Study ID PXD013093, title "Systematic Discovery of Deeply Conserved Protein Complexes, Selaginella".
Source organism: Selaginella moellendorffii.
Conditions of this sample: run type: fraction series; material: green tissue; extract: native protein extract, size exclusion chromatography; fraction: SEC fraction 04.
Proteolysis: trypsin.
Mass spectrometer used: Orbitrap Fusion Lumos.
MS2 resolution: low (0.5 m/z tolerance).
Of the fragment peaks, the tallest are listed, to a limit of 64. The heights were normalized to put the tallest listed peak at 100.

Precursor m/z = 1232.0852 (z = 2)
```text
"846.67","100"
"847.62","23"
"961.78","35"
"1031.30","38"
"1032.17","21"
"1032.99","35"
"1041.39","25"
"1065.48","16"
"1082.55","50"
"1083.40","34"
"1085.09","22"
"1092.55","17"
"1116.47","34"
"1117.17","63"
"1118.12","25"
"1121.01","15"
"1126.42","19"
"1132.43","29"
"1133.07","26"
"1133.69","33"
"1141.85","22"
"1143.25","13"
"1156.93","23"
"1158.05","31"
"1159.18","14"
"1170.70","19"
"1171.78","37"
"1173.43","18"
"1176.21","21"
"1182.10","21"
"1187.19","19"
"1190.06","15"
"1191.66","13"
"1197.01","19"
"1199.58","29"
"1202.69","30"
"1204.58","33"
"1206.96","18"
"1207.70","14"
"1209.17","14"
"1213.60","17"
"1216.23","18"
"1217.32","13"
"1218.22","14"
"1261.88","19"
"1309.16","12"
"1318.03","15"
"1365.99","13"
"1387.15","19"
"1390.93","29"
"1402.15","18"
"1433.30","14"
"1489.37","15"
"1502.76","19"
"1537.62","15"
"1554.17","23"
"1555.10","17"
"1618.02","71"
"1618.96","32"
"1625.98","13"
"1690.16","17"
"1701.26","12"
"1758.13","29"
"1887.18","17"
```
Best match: YTQALEGFYEHYDPNFISIR
How sure: highly likely, 90%
Calculated monoisotopic mass: 2462.1543 Da | Error: +0.6 ppm | Share of listed intensity explained: 29% | Bonds covered: 8 of 19 | Measured neutral mass: 2462.156 Da
Fragment annotation:
| m/z | ion |
|---|---|
| 846.67 | y7 |
| 1618.02 | b13 |
| 961.78 | y8 |
| 1618.96 | b13 M+1 |
| 1202.69 | b10 |
| 1758.13 | y14 |
| 1390.93 | y11 |
| 1554.17 | y12 |
| 847.62 | y7 M+1 |
| 1261.88 | y10 |
| 1502.76 | b12 |
| 1555.10 | y12 M+1 |
| 1887.18 | y15 |
| 1701.26 | y13 |